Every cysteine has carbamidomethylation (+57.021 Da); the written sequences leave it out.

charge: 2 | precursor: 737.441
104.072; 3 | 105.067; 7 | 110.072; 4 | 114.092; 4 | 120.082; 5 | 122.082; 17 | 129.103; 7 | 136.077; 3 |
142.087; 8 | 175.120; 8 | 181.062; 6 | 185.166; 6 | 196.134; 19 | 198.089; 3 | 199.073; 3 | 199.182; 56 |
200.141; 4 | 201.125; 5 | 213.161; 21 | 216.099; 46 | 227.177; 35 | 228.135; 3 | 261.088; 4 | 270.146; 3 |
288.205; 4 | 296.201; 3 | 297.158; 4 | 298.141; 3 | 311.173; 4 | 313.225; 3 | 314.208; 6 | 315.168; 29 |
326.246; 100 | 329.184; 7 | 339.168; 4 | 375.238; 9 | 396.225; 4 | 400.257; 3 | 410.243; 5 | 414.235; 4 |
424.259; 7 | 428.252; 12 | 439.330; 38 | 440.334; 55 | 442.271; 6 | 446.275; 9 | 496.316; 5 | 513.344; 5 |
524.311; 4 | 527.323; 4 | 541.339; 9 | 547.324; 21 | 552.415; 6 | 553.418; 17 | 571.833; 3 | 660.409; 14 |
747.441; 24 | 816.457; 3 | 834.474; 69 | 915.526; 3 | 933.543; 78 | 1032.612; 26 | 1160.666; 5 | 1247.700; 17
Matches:
#1 LISQVVSSITASLR | 0.99
Modified residues: none; Calculated mass: 1472.8562 Da; Matched intensity: 60%
Fragment annotation: 933.543: y9 | 834.474: y8 | 199.182: a2 | 216.099: internal SQ | 227.177: b2 | 315.168: internal SQV | 1032.612: y10 | 747.441: y7 | 547.324: y5 | 1247.700: y12 | 660.409: y6 | 428.252: internal ISQV | 446.275: y4 | 375.238: y3 | 541.339: b5 | 175.120: y1 | 424.259: b4-H2O | 329.184: internal ISQ | 442.271: b4 | 314.208: b3 | 201.125: internal IS | 1160.666: y11 | 513.344: a5 | 414.235: internal SQVV | 311.173: internal ISQ-H2O | 524.311: b5-NH3 | 297.158: internal SQV-H2O | 288.205: y2 | 200.141: internal QV-CO | 296.201: b3-H2O | 816.457: y8-H2O | 571.833: y11-H2O^2+ | 198.089: internal SQ-H2O | 228.135: internal QV | 915.526: y9-H2O

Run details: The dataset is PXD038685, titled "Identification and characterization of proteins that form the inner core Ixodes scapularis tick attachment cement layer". Species in the dataset: Ixodes scapularis and Oryctolagus cuniculus. Sample conditions: extract: urea protein extract, trypsin digest. The proteins underwent trypsin digestion. Spectra were acquired on Q Exactive HF.